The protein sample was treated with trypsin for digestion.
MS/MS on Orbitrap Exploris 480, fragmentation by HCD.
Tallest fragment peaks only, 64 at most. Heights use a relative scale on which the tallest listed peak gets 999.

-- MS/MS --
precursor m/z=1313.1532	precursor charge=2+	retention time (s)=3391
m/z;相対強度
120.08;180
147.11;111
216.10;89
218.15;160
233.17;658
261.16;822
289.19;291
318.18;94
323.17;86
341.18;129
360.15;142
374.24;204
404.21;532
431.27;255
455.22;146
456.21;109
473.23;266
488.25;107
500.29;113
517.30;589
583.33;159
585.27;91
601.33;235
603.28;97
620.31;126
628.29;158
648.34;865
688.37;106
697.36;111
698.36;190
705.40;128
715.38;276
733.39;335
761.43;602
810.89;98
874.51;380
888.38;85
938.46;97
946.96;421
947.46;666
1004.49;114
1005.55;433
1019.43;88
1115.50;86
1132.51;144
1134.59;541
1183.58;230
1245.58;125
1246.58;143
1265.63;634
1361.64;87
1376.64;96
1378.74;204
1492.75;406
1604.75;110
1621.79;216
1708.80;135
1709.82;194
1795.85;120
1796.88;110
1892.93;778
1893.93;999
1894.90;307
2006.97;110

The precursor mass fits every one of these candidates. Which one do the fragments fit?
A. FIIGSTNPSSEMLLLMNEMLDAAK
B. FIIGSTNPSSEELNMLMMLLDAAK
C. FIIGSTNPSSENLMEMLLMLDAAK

Choice C, FIIGSTNPSSENLMEMLLMLDAAK. Matched b and y ions by option: 18 for A, 19 for B and 23 for C.

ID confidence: almost certain
Explained peaks: 120.08 -> F immonium; 147.11 -> y1; 216.10 -> internal TN; 218.15 -> y2; 233.17 -> a2; 261.16 -> b2; 289.19 -> y3; 360.15 -> internal GSTN; 374.24 -> b3; 404.21 -> y4; 431.27 -> b4; 500.29 -> b5-H2O; 517.30 -> y5; 601.33 -> b6-H2O; 648.34 -> y6; 705.40 -> a7; 715.38 -> b7-H2O; 733.39 -> b7; 761.43 -> y7; 874.51 -> y8; 938.46 -> y17-NH3²⁺; 946.96 -> y17²⁺; 947.46 -> y17²⁺+i; 1004.49 -> b10; 1005.55 -> y9; 1134.59 -> y10; 1265.63 -> y11; 1378.74 -> y12; 1492.75 -> y13; 1604.75 -> y14-NH3; 1621.79 -> y14; 1795.85 -> y16; 1892.93 -> y17; 1893.93 -> y17+i; 2006.97 -> y18